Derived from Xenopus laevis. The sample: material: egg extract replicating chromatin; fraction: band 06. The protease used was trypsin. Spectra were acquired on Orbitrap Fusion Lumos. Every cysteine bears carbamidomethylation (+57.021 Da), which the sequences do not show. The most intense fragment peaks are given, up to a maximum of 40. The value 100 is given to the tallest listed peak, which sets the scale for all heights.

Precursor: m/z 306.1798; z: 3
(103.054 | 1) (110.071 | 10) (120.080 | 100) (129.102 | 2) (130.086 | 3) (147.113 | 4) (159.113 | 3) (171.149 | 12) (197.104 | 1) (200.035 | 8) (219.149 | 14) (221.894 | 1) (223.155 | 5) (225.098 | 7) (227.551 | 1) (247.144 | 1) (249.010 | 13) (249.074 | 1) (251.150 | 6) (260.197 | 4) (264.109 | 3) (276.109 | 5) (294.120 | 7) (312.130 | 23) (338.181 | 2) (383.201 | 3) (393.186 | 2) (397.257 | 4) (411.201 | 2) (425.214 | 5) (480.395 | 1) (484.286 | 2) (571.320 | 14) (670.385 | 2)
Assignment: FVVSSHIK (almost certain, 99%)
Calculated monoisotopic mass: 915.5178 Da; Mass error: -0.3 ppm; Matched intensity: 80%; Bond coverage: 6 of 7; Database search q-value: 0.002; Observed mass: 915.518 Da; Residues whose order the peaks leave open: F1-V2
Ion assignments: y1 at 147.113; y2 at 260.197; y3 at 397.257; y4 at 484.286; y5 at 571.320; y6 at 670.385; b2 at 247.144; y1-H2O at 129.102; y1-NH3 at 130.086; a2 at 219.149; SH-CO internal at 197.104; HI-CO internal at 223.155; SH internal at 225.098; HI internal at 251.150; SSH-H2O internal at 294.120; SSH internal at 312.130; SHI internal at 338.181; VSSH internal at 411.201; SSHI internal at 425.214; Imm-H at 110.071; Imm-F at 120.080